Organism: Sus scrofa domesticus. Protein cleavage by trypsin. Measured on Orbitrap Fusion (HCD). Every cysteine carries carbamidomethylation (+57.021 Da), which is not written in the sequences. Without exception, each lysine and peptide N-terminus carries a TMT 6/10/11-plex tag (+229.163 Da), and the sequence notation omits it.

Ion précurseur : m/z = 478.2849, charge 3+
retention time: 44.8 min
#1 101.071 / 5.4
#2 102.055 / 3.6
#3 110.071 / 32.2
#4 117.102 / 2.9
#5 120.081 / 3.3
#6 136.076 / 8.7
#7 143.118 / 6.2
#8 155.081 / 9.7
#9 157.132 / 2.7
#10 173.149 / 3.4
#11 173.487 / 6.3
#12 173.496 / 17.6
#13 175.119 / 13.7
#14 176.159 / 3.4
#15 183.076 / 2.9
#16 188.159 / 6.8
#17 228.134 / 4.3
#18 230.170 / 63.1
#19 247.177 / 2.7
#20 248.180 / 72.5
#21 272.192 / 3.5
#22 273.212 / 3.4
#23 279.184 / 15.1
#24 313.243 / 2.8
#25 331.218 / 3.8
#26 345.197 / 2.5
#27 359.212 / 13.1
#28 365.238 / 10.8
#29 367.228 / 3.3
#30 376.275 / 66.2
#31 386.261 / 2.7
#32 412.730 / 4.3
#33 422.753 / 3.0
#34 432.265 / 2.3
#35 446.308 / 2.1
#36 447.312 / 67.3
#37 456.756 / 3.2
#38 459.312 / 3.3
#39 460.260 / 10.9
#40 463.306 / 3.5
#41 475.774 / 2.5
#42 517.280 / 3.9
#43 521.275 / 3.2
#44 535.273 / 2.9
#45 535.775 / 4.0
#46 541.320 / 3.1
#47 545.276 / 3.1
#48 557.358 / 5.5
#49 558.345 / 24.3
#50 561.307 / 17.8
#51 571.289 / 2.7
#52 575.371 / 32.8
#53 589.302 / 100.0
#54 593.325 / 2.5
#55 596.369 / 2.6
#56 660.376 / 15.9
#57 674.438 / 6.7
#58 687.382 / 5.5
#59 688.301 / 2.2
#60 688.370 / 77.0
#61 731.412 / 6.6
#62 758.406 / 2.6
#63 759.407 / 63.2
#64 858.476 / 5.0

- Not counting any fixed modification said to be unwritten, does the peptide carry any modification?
  Negative.

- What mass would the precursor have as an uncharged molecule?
  A neutral mass of 1431.833 Da follows from (m/z − 1.00728) × 3.

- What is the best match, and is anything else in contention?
  ETEVAVQAK, 99%

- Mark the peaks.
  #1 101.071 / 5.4 [immonium Q]
#2 102.055 / 3.6 [immonium E]
#3 110.071 / 32.2 [unassigned]
#4 117.102 / 2.9 [unassigned]
#5 120.081 / 3.3 [unassigned]
#6 136.076 / 8.7 [unassigned]
#7 143.118 / 6.2 [unassigned]
#8 155.081 / 9.7 [unassigned]
#9 157.132 / 2.7 [unassigned]
#10 173.149 / 3.4 [unassigned]
#11 173.487 / 6.3 [unassigned]
#12 173.496 / 17.6 [unassigned]
#13 175.119 / 13.7 [unassigned]
#14 176.159 / 3.4 [unassigned]
#15 183.076 / 2.9 [unassigned]
#16 188.159 / 6.8 [unassigned]
#17 228.134 / 4.3 [VQ internal]
#18 230.170 / 63.1 [whole tag]
#19 247.177 / 2.7 [unassigned]
#20 248.180 / 72.5 [unassigned]
#21 272.192 / 3.5 [unassigned]
#22 273.212 / 3.4 [unassigned]
#23 279.184 / 15.1 [unassigned]
#24 313.243 / 2.8 [unassigned]
#25 331.218 / 3.8 [a1]
#26 345.197 / 2.5 [unassigned]
#27 359.212 / 13.1 [b1]
#28 365.238 / 10.8 [unassigned]
#29 367.228 / 3.3 [unassigned]
#30 376.275 / 66.2 [y1]
#31 386.261 / 2.7 [unassigned]
#32 412.730 / 4.3 [unassigned]
#33 422.753 / 3.0 [unassigned]
#34 432.265 / 2.3 [a2]
#35 446.308 / 2.1 [unassigned]
#36 447.312 / 67.3 [y2]
#37 456.756 / 3.2 [unassigned]
#38 459.312 / 3.3 [unassigned]
#39 460.260 / 10.9 [b2]
#40 463.306 / 3.5 [unassigned]
#41 475.774 / 2.5 [unassigned]
#42 517.280 / 3.9 [unassigned]
#43 521.275 / 3.2 [unassigned]
#44 535.273 / 2.9 [unassigned]
#45 535.775 / 4.0 [unassigned]
#46 541.320 / 3.1 [unassigned]
#47 545.276 / 3.1 [unassigned]
#48 557.358 / 5.5 [y3-H2O]
#49 558.345 / 24.3 [y3-NH3]
#50 561.307 / 17.8 [a3]
#51 571.289 / 2.7 [b3-H2O]
#52 575.371 / 32.8 [y3]
#53 589.302 / 100.0 [b3]
#54 593.325 / 2.5 [unassigned]
#55 596.369 / 2.6 [unassigned]
#56 660.376 / 15.9 [a4]
#57 674.438 / 6.7 [y4]
#58 687.382 / 5.5 [unassigned]
#59 688.301 / 2.2 [unassigned]
#60 688.370 / 77.0 [b4]
#61 731.412 / 6.6 [a5]
#62 758.406 / 2.6 [unassigned]
#63 759.407 / 63.2 [b5]
#64 858.476 / 5.0 [b6]